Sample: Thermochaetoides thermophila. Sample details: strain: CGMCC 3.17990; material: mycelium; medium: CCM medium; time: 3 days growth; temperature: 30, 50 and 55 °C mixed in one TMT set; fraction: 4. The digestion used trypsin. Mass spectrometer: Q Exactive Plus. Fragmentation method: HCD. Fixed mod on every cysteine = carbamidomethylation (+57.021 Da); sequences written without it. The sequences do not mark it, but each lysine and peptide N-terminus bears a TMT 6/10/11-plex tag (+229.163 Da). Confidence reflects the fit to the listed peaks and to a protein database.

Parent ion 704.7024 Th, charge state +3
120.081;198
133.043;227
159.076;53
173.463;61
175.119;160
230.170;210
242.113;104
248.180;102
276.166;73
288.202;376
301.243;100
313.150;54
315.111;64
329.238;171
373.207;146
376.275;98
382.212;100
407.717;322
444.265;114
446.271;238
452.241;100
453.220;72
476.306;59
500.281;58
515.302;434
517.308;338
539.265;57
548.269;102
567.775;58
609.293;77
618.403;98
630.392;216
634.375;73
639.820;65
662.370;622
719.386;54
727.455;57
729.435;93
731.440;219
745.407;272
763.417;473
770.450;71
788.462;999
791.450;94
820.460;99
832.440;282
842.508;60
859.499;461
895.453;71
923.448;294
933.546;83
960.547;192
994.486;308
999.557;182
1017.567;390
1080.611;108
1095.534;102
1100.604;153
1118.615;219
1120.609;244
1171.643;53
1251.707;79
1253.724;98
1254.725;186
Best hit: VDAFTCATGTAGTLAGITR
Reliability: almost certain, 99%
PTMs: only the fixed ones | Formula: C87[13C]4H151N24[15N]O30S | Monoisotopic mass: 2111.0884 Da | Precursor mass error: -1.4 ppm | Intensity explained: 68% | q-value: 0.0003 | Neutral mass: 2111.085 Da | Order not fixed by the main ion series: G16-I17
Interpreted peaks: {"175.12": "y1", "276.17": "y2", "446.27": "y4", "517.31": "y5", "630.39": "y6", "731.44": "y7", "788.46": "y8", "859.50": "y9", "960.55": "y10", "1017.57": "y11", "1118.62": "y12", "329.24": "b1", "444.27": "b2", "515.30": "b3", "662.37": "b4", "763.42": "b5", "923.45": "b6", "994.49": "b7", "1095.53": "b8", "500.28": "y5-NH3", "770.45": "y8-H2O", "999.56": "y11-H2O", "1100.60": "y12-H2O", "1171.64": "y13-H2O", "745.41": "b5-H2O", "301.24": "a1", "634.38": "a4", "895.45": "a6", "159.08": "int. TG", "120.08": "F immonium", "133.04": "C(cam) immonium", "230.17": "whole tag"}
Likely also present: VFISDLEK (2+, m/z 704.92): y1 376.28, b2 476.31, y3 618.40, b5 791.45, y5 820.46, y6 933.55, y7 1080.61